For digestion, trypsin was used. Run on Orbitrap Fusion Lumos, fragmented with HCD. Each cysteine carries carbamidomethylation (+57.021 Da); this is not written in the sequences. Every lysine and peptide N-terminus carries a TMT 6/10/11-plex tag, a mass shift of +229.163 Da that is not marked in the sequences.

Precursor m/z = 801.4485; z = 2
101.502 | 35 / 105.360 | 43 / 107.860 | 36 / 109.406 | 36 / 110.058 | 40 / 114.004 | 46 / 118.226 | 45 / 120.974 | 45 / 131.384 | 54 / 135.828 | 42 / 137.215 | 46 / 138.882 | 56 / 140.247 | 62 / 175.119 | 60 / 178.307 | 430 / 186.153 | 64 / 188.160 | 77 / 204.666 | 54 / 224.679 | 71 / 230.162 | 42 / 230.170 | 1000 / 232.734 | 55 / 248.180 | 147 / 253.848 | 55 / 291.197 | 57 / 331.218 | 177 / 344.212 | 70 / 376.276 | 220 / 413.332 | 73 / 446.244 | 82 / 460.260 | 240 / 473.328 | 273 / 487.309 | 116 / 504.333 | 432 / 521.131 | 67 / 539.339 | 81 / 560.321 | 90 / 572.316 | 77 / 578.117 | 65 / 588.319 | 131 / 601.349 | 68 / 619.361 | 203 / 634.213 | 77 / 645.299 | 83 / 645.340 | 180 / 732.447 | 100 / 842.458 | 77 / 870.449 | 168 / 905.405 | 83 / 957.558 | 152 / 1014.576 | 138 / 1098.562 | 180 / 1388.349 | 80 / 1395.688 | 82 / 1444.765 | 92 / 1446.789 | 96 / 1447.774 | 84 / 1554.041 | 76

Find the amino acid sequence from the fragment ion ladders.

Precursor m/z 801.4485, charge 2+, neutral mass 1600.882 Da.

y series | from C-terminus | start H2O + H+ (19.018):
y1 376.276: +357.258 = K(+229.16)
y2 504.333: +128.057 = Q
y3 619.361: +115.028 = D
y4 732.447: +113.086 = L/I
y6 957.558: +225.111 = maybe P + Q; order not shown
y7 1014.576: +57.018 = G
Intact peptide (MH+) less the final y ion: 587.31 = an unassigned stretch

Start at 1.007 (a proton) and follow the b series from the N-terminus:
b1 331.218: +330.211 = T with the terminal +229.16
b2 460.260: +129.042 = E
b3 588.319: +128.059 = Q
b4 645.340: +57.021 = G
b6 870.449: +225.109 = maybe P + Q; order not shown
b8 1098.562: +228.113 = maybe D + L/I, or E + V, or M + P; order not shown
Difference between MH+ less water and the last b ion: 485.32 = maybe K(+229.16) + Q; order not shown

These steps get as far as TEQG[gap 225.109]LDQK, leaving the gaps open. L = Leu or Ile.

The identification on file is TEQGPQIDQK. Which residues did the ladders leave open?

PQ accounts for the 225.109 gap (calc. 225.111).
The peptide's calculated mass is 1600.883 Da.

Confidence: 99%
Annotated peaks: 230.170: whole tag, 331.218: b1, 376.276: y1, 460.260: b2, 487.309: y2-NH3, 504.333: y2, 560.321: a3, 588.319: b3, 601.349: y3-H2O, 619.361: y3, 645.340: b4, 732.447: y4, 842.458: a6, 870.449: b6, 957.558: y6, 1014.576: y7, 1098.562: b8